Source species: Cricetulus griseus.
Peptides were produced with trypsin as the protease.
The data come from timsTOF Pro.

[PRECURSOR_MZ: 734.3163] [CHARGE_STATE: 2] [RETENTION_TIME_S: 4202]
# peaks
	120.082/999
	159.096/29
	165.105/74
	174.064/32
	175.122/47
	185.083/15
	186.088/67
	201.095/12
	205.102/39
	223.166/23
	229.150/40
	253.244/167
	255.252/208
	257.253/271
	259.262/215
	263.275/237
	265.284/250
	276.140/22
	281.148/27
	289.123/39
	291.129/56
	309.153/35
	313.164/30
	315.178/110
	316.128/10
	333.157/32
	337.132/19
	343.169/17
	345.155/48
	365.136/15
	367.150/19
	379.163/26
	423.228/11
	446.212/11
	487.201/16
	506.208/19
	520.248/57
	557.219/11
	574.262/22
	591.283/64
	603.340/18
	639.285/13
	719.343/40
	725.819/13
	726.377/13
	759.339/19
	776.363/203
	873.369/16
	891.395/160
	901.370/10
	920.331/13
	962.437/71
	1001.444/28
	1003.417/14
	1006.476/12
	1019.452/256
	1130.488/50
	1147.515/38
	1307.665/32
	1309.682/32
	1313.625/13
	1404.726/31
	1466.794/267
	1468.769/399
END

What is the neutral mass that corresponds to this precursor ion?
1466.618 Da, found by subtracting 1.00728 from the m/z and multiplying the difference by 2.

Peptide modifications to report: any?
Yes. Present: acetylation on the N-terminus.

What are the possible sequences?
[Acetyl]-MFQGADGQAGGSGSR (0.99)

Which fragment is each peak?
Imm-F at 120.082 | y12 at 1019.452 | y9 at 776.363 | y10 at 891.395 | y11 at 962.437 | int(QG) at 186.088 | y7 at 591.283 | y6 at 520.248 | y13-NH3 at 1130.488 | y1 at 175.122 | y8 at 719.343 | y13 at 1147.515 | int(FQG) at 333.157 | y12-H2O at 1001.444 | y13^2 at 574.262 | y9-NH3 at 759.339 | b4 at 506.208 | y10-H2O at 873.369 | y14-NH3^2 at 639.285

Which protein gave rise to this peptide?
Jupiter microtubule associated homolog 2 isoform X2 (Jpt2, A0A8C2MYN5), residues 1 to 15.

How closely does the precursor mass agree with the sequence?
Theoretical m/z = 734.3177, thus error = -1.9 ppm.